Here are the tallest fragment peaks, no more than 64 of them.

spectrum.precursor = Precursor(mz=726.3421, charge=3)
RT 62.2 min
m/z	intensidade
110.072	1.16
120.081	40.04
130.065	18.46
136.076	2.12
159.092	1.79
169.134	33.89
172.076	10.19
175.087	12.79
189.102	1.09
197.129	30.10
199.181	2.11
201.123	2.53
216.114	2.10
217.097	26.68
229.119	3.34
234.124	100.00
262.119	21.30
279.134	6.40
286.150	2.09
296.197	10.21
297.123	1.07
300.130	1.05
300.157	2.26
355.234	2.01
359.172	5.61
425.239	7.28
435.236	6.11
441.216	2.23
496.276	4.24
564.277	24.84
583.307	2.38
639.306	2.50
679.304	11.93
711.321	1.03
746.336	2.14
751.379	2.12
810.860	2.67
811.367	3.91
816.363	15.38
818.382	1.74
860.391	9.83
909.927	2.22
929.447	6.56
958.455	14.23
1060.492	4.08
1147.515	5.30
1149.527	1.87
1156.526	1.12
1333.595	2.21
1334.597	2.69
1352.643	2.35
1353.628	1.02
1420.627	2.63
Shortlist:
* NFPVVEASWSMLHDERPY (prob. 99%)
Mods: none
Calculated monoisotopic mass: 2176.0048 Da
Error: -0.1 ppm
Cleavages seen: 15 of 17
Protein's organism: Homo sapiens
Precursor neutral mass: 2176.004 Da
Residues the ladder does not order: N1-F2, P17-Y18
Peak labels: 279.134 is y2; 435.236 is y3; 564.277 is y4; 679.304 is y5; 816.363 is y6; 929.447 is y7; 1060.492 is y8; 1147.515 is y9; 1333.595 is y10; 1420.627 is y11; 746.336 is y12^2+; 810.860 is y13^2+; 860.391 is y14^2+; 909.927 is y15^2+; 958.455 is y16^2+; 639.306 is y16^3+; 262.119 is b2; 359.172 is b3; 441.216 is b4-17; 234.124 is a2; 169.134 is internal PV-28; 197.129 is internal PV; 201.123 is internal VE-28; 229.119 is internal VE; 286.150 is internal ER; 296.197 is internal PVV; 300.157 is internal VEA; 425.239 is internal PVVE; 496.276 is internal PVVEA; 583.307 is internal PVVEAS; 110.072 is Imm-H; 120.081 is Imm-F; 136.076 is Imm-Y; 159.092 is Imm-W; 811.367 is y13^2+ iso1; 1334.597 is y10 iso1

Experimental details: Sample organism: Homo sapiens. Fragmentation mode: HCD.